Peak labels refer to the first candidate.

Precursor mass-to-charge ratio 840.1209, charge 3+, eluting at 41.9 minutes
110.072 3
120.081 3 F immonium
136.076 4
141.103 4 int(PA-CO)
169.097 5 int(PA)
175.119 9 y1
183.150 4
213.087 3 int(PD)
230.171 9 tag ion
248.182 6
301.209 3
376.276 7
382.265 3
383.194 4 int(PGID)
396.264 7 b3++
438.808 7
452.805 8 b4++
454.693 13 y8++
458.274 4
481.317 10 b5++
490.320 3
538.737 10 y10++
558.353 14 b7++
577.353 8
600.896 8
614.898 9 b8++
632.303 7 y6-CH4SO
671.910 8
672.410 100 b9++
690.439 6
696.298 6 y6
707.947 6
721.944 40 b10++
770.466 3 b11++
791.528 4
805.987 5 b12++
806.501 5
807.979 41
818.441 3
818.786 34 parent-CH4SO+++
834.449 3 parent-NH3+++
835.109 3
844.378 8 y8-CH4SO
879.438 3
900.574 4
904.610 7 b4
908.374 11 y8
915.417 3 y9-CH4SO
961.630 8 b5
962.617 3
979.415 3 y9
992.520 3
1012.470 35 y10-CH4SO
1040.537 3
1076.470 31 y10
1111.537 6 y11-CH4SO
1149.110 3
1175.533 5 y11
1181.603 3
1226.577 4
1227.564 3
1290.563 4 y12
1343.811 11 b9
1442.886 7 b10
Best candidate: (+229.16)-K(+229.16)GFIGPGIDVPAPDM(+15.99)STGER (0.99)
Mods: a TMT 6/10/11-plex tag on the N-terminus, a TMT 6/10/11-plex tag on K1 and oxidation on M15
Elemental formula: C105[13C]8H182N26[15N]2O34S
Calculated mass: 2517.3303 Da
Share of listed intensity explained: 74%
Cleavages seen: 11 of 19
Observed mass: 2517.341 Da
Residues the ladder does not order: K1-F3, P6-G7, P13-D14, M15-E19

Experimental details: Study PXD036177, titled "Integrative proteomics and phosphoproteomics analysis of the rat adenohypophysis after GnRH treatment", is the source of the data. The sample was sourced from Rattus norvegicus. The sample: material: adenohypophysis; multiplexed conditions: negative control and GnRH (gonadorelin) treated. enzyme=trypsin. Instrument: Q Exactive HF; fragmentation: HCD.